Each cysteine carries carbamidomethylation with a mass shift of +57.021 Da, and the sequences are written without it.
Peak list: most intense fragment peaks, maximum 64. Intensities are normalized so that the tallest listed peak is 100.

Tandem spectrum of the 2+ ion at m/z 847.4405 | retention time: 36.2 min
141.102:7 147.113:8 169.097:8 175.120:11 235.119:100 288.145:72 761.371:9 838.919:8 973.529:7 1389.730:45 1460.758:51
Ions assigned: 141.102 [internal PA-CO] | 169.097 [internal PA] | 175.120 [y1+] | 235.119 [b2+] | 288.145 [b3-H2O+] | 761.371 [y7+] | 838.919 [p-NH3++] | 973.529 [y9+]
Ranked matches:
  HPAGMQVVLGTTTPER [0.90]
Formula: C72H120N22O23S
Calculated monoisotopic mass: 1692.8617 Da
Error: +2.8 ppm
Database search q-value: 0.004

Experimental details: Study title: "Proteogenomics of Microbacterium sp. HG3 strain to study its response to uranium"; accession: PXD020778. In terms of species, the sample is from Microbacterium sp. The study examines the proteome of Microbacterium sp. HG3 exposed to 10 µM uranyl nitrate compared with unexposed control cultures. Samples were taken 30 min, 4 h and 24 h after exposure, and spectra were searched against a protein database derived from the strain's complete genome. The sample: strain: HG3. Proteins were proteolysed with trypsin. Data acquired on Q Exactive HF.